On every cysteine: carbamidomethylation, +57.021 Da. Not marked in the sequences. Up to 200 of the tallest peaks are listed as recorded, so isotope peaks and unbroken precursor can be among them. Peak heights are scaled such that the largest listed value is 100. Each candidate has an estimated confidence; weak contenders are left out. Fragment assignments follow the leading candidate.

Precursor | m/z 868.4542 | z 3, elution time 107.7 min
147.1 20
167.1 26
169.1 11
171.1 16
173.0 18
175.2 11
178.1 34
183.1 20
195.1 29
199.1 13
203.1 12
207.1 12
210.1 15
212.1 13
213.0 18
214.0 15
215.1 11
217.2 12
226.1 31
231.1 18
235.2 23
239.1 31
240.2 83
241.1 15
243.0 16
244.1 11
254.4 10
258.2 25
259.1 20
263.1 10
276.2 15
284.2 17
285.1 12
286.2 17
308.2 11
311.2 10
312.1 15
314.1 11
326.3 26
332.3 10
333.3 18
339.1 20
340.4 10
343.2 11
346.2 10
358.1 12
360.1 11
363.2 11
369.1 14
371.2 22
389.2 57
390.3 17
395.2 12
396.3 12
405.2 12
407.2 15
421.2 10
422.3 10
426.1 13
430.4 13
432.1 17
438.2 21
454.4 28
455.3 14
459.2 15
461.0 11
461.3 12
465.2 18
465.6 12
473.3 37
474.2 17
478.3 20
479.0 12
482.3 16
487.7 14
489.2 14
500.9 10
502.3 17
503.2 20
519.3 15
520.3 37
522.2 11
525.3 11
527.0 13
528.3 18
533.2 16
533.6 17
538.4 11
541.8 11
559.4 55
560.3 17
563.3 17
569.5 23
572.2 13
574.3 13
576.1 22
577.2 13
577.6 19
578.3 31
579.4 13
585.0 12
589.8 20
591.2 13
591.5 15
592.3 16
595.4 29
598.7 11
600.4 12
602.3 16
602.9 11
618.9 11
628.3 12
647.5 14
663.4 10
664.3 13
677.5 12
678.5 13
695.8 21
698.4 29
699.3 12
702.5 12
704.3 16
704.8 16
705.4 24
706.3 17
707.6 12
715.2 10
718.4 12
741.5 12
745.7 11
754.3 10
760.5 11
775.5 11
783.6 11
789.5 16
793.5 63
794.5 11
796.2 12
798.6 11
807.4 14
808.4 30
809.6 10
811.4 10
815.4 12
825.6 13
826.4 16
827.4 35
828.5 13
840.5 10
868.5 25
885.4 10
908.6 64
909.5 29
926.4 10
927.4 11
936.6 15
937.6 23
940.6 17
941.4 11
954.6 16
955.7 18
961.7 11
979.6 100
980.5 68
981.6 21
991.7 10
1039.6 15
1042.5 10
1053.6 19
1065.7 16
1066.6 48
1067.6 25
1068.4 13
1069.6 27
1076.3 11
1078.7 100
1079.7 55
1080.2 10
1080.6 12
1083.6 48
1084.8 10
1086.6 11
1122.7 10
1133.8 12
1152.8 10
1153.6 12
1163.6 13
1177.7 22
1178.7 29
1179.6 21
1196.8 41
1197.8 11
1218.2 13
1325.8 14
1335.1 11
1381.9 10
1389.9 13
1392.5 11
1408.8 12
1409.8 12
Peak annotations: 276.2 y2, 389.2 y3, 559.4 y5, 793.5 y7, 908.6 y8, 979.6 y9, 1078.7 y10, 1177.7 y11, 178.1 b3++, 595.4 b5, 1083.6 b9, 1196.8 b10, 1325.8 b11, 240.2 b2-NH3, 678.5 b6-H2O, 1066.6 b9-NH3, 1178.7 b10-H2O, 825.6 b7 or y15++, 954.6 b8 or y17++, 390.3 y3 M+1, 560.3 y5 M+1, 794.5 y7 M+1, 909.5 y8 M+1, 980.5 y9 M+1, 1067.6 b9-NH3 M+1, 1079.7 y10 M+1, 1084.8 b9 M+1, 1179.6 b10-H2O M+1, 1197.8 b10 M+1
Putative IDs:
1. QKPQITEEQ[+0.9840]LETVVADFSGLLEK - favoured, 80%
2. Q[+0.9840]KPQITEEQLETVVADFSGLLEK - outside chance, 10%
Too few site-determining ions to place the modification firmly.

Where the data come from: Digestion enzyme: trypsin. The peptide ions were fragmented by HCD. Expect fragment mass errors of up to 0.5 m/z.